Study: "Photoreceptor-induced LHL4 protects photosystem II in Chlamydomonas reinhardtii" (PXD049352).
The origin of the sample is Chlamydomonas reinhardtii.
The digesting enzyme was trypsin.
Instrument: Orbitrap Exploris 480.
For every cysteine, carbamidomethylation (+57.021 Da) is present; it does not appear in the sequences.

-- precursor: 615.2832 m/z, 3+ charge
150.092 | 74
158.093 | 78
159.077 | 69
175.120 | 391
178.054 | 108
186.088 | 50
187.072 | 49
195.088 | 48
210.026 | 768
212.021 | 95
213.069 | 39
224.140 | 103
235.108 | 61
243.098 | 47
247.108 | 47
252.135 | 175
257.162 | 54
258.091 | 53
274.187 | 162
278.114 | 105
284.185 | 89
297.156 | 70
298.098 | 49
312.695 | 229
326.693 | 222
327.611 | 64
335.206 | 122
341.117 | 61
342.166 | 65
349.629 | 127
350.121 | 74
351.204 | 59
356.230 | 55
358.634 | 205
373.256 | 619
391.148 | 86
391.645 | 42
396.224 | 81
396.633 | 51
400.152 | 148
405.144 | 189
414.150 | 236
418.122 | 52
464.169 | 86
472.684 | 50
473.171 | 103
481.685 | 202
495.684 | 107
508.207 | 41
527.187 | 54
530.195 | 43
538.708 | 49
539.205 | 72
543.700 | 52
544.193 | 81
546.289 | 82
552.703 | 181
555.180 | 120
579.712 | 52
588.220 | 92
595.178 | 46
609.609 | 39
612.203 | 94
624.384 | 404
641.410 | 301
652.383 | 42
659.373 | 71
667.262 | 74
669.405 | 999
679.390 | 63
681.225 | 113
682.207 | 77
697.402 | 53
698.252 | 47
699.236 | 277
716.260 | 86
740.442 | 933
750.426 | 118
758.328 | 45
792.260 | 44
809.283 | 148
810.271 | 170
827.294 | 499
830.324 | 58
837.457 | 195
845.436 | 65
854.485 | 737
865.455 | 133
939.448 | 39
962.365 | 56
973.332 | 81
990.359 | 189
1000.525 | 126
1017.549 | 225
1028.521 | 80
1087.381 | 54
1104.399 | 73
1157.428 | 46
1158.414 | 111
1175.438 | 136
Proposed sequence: no peptide assigned
Measured neutral mass: 1842.828 Da